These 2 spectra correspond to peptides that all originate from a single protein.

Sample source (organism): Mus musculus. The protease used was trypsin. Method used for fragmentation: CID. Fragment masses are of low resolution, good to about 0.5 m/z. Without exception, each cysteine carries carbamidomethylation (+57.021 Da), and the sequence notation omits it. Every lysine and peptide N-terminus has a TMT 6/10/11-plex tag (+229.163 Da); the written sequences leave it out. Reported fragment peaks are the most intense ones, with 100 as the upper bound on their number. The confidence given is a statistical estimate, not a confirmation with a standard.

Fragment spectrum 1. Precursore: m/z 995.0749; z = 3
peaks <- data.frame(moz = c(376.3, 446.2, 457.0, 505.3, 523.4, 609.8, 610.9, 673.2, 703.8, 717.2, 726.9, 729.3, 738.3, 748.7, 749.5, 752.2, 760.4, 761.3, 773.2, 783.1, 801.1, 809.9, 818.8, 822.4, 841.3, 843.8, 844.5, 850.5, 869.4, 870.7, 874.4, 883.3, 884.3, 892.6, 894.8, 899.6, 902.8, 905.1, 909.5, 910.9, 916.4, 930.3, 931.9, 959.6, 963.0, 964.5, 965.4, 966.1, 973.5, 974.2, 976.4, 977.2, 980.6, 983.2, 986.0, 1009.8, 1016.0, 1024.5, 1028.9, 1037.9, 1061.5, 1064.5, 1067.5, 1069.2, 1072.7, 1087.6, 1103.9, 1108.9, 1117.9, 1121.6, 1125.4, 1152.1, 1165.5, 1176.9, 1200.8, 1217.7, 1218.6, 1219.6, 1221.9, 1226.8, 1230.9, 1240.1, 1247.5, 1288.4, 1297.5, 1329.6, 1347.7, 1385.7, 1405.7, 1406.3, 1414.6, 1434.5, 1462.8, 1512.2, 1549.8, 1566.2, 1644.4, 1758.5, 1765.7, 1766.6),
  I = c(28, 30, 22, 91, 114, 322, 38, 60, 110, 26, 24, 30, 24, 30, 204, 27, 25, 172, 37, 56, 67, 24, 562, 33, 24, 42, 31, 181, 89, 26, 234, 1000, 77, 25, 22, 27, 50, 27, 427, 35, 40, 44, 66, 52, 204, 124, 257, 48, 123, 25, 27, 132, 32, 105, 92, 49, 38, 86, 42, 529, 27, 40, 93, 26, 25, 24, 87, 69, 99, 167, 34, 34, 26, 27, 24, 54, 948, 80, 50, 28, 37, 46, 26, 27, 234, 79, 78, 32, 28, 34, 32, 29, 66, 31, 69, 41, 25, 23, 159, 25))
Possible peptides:
* CDTEDDCGDHSDEPPDCPEFK (99%)
Ions assigned:
* 376.3 = y1
* 505.3 = b2
* 523.4 = y2
* 609.8 = y8^2
* 749.5 = y4
* 761.3 = b11^2
* 818.8 = b12^2
* 843.8 = y12^2
* 850.5 = b5
* 874.4 = b13-18^2
* 883.3 = b13^2
* 909.5 = y5
* 931.9 = b14^2
* 965.4 = b6
* 1024.5 = y6
* 1037.9 = b16^2
* 1067.5 = y16^2
* 1117.9 = b17^2
* 1121.6 = y7
* 1125.4 = b7
* 1218.6 = y8
* 1219.6 = y8 isotope
* 1240.1 = y19^2
* 1297.5 = b9 or y20^2
* 1347.7 = y9
* 1434.5 = b10
* 1462.8 = y10
* 1549.8 = y11
* 1765.7 = b13
* 1766.6 = b13 isotope

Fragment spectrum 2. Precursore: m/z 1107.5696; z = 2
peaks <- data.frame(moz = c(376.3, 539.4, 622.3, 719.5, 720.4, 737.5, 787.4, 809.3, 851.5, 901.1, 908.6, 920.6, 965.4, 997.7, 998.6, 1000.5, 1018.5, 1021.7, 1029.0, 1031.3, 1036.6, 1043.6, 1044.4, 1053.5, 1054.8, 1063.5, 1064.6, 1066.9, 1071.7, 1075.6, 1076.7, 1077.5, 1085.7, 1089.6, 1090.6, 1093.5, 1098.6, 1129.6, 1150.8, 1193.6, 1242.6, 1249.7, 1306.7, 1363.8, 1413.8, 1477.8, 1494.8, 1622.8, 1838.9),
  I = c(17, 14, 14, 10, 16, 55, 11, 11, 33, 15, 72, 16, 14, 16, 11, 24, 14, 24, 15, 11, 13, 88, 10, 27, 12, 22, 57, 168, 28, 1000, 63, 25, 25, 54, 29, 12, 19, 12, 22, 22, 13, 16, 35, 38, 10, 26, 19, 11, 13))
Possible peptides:
* M[+15.9949]TNGAMNVEIGNPTYK (98%)
Ions assigned:
* 539.4 = y2
* 737.5 = y4
* 908.6 = y6
* 1021.7 = y7
* 1064.6 = b8
* 1150.8 = y8
* 1193.6 = b9
* 1306.7 = b10
* 1838.9 = b15

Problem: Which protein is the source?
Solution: Prolow-density lipoprotein receptor-related protein 1 (Lrp1, Q91ZX7).